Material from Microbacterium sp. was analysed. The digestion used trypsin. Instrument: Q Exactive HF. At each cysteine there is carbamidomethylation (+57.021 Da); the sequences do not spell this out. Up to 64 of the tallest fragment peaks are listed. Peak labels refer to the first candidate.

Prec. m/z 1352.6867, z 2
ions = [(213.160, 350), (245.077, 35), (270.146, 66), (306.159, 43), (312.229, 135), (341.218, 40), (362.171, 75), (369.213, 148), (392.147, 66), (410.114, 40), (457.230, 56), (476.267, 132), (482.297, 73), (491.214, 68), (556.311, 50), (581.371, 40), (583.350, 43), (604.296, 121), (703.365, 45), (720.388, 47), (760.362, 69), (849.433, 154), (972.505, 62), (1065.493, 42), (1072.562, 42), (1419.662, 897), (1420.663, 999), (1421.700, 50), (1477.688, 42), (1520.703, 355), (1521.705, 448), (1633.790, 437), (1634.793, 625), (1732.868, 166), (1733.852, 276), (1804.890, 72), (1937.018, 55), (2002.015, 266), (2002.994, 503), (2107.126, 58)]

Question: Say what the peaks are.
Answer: y2 = 306.159 | y4 = 476.267 | y6 = 720.388 | y7 = 849.433 | y12 = 1419.662 | y13 = 1520.703 | y14 = 1633.790 | y15 = 1732.868 | y18 = 2002.015 | b2 = 213.160 | b3 = 312.229 | b6 = 703.365 | b9 = 972.505 | b5-H2O = 556.311 | int(DE) = 245.077 | int(PTA) = 270.146 | int(VFD) = 362.171 | int(PTAV) = 369.213 | int(FDE) = 392.147 | int(PTAVL) = 482.297 | int(VFDE) = 491.214 | y12 isotope = 1420.663 | y13 isotope = 1521.705 | y14 isotope = 1634.793

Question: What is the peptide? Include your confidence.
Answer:
1. VLVFDEPTAVLTPQETDELMGIMR | secure, 99%

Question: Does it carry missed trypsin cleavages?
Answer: It has none.